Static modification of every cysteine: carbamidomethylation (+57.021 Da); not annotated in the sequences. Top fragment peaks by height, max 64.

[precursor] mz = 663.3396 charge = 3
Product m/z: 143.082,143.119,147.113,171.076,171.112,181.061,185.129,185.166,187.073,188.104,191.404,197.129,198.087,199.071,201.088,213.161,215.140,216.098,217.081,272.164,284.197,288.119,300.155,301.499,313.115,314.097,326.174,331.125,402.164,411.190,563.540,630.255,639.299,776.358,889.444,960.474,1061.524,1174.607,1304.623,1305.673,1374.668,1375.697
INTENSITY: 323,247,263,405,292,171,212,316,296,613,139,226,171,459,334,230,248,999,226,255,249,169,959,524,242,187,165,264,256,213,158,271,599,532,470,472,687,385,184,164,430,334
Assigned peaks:
m/z 147.113: y_1
m/z 639.299: y_5
m/z 776.358: y_6
m/z 889.444: y_7
m/z 960.474: y_8
m/z 1061.524: y_9
m/z 1174.607: y_10
m/z 1374.668: y_12
m/z 216.098: b_2
m/z 331.125: b_3
m/z 402.164: b_4
m/z 198.087: b_2-H2O
m/z 199.071: b_2-NH3
m/z 313.115: b_3-H2O
m/z 314.097: b_3-NH3
m/z 188.104: a_2
m/z 143.119: int VA-CO
m/z 171.112: int VA
m/z 185.129: int AL
m/z 185.166: int LV-CO
m/z 187.073: int DA
m/z 197.129: int LT-H2O
m/z 201.088: int AE
m/z 213.161: int LV
m/z 215.140: int LT
m/z 217.081: int TD
m/z 284.197: int ALV
m/z 288.119: int TDA
m/z 300.155: int DAL
Match: NTDALVAELTALHTDFEK
Reliability: 99%
Other candidates: n/a
PTMs: none
Chemical formula: C87H138N22O31
Calculated mass: 1986.9898 Da
Precursor mass error: +3.6 ppm
Explained intensity: 77%
Backbone bonds with an ion: 11 of 17
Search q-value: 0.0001
Order taken from the database: N1-T2, L5-V6, A7-E8, T14-E17

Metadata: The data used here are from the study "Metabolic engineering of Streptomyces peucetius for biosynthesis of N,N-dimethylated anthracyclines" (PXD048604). Sample species: Streptomyces peucetius subsp. caesius. Digestion protease: trypsin. Mass spectrometer: Q Exactive HF. Fragmentation method: HCD.